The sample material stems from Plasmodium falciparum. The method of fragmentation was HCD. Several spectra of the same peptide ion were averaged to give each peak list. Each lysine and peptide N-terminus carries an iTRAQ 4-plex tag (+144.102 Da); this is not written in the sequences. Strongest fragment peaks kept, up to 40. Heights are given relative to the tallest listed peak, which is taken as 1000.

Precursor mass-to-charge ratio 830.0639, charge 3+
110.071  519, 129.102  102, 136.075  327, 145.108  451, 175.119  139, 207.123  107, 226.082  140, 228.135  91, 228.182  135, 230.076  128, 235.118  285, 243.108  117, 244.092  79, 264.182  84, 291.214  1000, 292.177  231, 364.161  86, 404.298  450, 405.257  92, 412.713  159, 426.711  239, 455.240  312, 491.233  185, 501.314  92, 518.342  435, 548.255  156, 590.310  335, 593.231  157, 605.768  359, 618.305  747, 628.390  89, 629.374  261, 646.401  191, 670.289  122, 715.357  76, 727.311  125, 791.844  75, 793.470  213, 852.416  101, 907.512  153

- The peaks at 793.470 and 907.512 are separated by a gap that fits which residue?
  Spacing 114.042 -> asparagine (N), residue mass 114.043.

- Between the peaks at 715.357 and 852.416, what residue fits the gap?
  A difference of 137.059 is observed; it matches histidine (H), residue mass 137.059.

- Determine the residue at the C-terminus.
  Lysine (K)

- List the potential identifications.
  FYYPHENDENQNFQNLK (very strong, 99%)

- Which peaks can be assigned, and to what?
  110.07: H immonium
136.08: Y immonium
145.11: tag ion
207.12: internal-PH-CO
226.08: internal-EN-H2O
228.14: internal-NL
230.08: internal-ND
235.12: internal-PH
243.11: internal-NQ
244.09: internal-EN
264.18: a1
291.21: y1
292.18: b1
364.16: internal-PHE
404.30: y2
426.71: b5^2
455.24: b2
491.23: b6^2
501.31: y3-NH3
518.34: y3
548.26: b7^2
590.31: a3
593.23: internal-PHEND
605.77: b8^2
618.31: b3
628.39: y4-H2O
629.37: y4-NH3
646.40: y4
670.29: b9^2
715.36: b4
727.31: b10^2
793.47: y5
852.42: b5
907.51: y6

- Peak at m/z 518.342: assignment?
  The m/z 518.342 peak is y3, meaning the last 3 residues (NLK), charge 1+.

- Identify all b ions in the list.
  b1, b2, b3, b4, b5, b6, b7, b8, b9 and b10.

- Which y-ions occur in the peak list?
  y1, y2, y3, y4, y5 and y6.